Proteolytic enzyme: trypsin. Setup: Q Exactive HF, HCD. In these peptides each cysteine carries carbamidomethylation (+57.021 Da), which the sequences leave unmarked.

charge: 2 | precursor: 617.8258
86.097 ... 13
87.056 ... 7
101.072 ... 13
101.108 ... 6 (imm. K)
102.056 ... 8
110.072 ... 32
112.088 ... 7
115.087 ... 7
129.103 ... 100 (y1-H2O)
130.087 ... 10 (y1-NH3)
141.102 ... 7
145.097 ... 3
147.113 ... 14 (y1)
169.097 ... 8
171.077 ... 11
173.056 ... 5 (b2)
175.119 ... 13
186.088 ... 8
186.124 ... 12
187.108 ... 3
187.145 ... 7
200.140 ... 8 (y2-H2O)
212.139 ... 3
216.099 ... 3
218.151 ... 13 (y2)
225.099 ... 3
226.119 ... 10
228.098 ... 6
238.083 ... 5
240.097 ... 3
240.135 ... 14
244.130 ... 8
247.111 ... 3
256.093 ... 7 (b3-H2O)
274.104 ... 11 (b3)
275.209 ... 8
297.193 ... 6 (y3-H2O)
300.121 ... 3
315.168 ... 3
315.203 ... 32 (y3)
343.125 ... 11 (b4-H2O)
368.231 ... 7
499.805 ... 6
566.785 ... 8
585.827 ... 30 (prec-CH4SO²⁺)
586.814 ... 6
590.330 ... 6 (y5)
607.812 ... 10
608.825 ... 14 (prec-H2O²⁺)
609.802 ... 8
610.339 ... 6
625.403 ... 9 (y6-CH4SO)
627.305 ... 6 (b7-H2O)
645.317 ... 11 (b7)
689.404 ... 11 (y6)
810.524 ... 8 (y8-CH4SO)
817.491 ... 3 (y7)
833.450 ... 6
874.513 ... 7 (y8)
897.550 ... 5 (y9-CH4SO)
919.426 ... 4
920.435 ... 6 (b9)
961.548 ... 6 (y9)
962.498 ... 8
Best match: GDTSGKVM[Oxidation]KPAK, 0.99
Chemical formula: C51H91N15O18S
Precursor mass error: -1.4 ppm
Neutral mass: 1233.637 Da
Order not fixed by the main ion series: G1-D2, M8-K9